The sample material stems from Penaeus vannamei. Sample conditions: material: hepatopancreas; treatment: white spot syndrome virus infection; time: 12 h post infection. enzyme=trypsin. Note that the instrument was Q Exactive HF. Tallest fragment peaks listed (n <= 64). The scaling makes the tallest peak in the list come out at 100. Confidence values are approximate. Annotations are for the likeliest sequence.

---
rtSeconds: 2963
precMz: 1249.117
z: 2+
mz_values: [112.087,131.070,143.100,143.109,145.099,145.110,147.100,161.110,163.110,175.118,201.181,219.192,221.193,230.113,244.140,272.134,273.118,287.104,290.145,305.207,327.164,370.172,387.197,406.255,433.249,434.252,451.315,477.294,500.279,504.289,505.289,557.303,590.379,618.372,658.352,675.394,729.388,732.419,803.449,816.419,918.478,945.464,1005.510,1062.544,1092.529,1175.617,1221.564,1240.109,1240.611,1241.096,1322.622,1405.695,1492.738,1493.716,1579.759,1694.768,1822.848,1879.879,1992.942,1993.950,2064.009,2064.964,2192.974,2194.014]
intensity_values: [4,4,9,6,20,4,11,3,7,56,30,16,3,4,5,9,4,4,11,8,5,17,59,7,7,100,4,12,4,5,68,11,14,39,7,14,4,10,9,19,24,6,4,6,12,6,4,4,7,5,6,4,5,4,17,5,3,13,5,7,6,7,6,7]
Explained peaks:
y1 +R: 175.118
y2 +N(deam): 290.145
y3 +P: 387.197
y4 +I: 500.279
y5 +G: 557.303
y6 +T: 658.352
y7 +A: 729.388
y8 +S: 816.419
y9 +E: 945.464
y10 +F: 1092.529
y11 +E: 1221.564
y12 +T: 1322.622
y14 +GL: 1492.738
y15 +S: 1579.759
y16 +D: 1694.768
y18 +GA: 1822.848
y19 +G: 1879.879
y20 +L: 1992.942
y21 +A: 2064.009
b1 +(itraq8)-E: 434.252
b2 +A: 505.289
b3 +L: 618.372
b4 +G: 675.394
b5 +G: 732.419
b6 +A: 803.449
b7 +D: 918.478
b8 +S: 1005.510
b9 +G: 1062.544
b10 +L: 1175.617
b12 +TE: 1405.695
y2-H2O: 272.134
y2-NH3: 273.118
y3-NH3: 370.172
a1: 406.255
a2: 477.294
a3: 590.379
precursor-H2O^2: 1240.109
precursor-NH3^2: 1240.611
int(ATG): 230.113
imm. R-NH3: 112.087
y20+i: 1993.950
First choice: (itraq8)-EALGGADSGLTEFESATGIPN(deam)R, secure, 99%
Mods: an iTRAQ 8-plex tag on the N-terminus and deamidation on N21
Molecular formula: C99[13C]7H169N28[15N]O40
Theoretical neutral mass: 2496.2287 Da
Explained intensity: 78%
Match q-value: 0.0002
Precursor neutral mass: 2496.219 Da
Residues whose order the peaks leave open: none